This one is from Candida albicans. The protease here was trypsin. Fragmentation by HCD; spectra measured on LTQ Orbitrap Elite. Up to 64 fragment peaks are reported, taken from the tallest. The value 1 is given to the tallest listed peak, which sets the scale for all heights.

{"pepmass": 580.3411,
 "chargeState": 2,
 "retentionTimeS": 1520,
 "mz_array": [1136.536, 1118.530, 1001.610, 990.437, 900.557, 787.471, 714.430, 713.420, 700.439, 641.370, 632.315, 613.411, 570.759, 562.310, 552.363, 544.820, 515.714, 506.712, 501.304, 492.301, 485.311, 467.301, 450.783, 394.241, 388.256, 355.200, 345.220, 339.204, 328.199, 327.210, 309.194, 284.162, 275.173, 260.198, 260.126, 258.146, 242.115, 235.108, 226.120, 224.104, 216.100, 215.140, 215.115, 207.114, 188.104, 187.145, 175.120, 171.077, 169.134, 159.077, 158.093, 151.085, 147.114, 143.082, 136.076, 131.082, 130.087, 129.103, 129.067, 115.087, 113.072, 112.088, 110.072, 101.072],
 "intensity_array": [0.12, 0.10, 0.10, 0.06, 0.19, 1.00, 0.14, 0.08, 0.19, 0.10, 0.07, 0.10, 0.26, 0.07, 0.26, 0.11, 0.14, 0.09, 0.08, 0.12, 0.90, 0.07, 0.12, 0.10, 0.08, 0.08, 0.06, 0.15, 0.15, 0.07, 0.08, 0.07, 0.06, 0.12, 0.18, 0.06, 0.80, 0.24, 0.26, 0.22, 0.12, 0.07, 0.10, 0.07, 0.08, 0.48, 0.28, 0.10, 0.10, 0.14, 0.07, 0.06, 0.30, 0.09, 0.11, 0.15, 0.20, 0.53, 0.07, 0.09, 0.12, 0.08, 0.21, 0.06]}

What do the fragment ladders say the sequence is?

Since the precursor at m/z 580.3411 has charge 2+, its neutral mass is 1158.668 Da.

Series: y; read from: C-terminus; start: water plus a proton (19.018):
y1 147.114: +128.096 = K
y2 260.198: +113.084 = L/I
y3 388.256: +128.058 = Q
y4 485.311: +97.055 = P
y5 613.411: +128.100 = K
y6 700.439: +87.028 = S
y7 787.471: +87.032 = S
y8 900.557: +113.086 = L/I
y9 1001.610: +101.053 = T
Step from the final y ion to the whole peptide (MH+): 158.06 = a gap that could be A + S, or G + T

Here is the b series, read from the N-terminus and starting from a proton (1.007):
b2 159.077: +158.070 = a gap that could be A + S, or G + T
b3 260.126: +101.049 = T

Putting the steps together: (158.070 Da)TLSSKPQLK. This is not a full sequence. Leu and Ile weigh the same, so both are written L.

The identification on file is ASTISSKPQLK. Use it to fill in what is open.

The gap of 158.070 is AS, calculated 158.069.
Calculated mass 1158.661 Da; observed 1158.668 Da.

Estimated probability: 99%
Peaks accounted for:
y7 787.471
y4 485.311
b3-18 242.115
y1-18 129.103
int. TI-28 187.145
y1 147.114
int. PQ 226.120
y1-17 130.087
y6 700.439
y8 900.557
b3 260.126
a2 131.082
int. PQL 339.204
b2 159.077
y8(2+) 450.783
y2 260.198
y9-18(2+) 492.301
y10(2+) 544.820
y7(2+) 394.241
y9 1001.610
y5 613.411
y3 388.256
y9(2+) 501.304
b4-18 355.200
int. TI 215.140
y4-18 467.301
immonium Q 101.072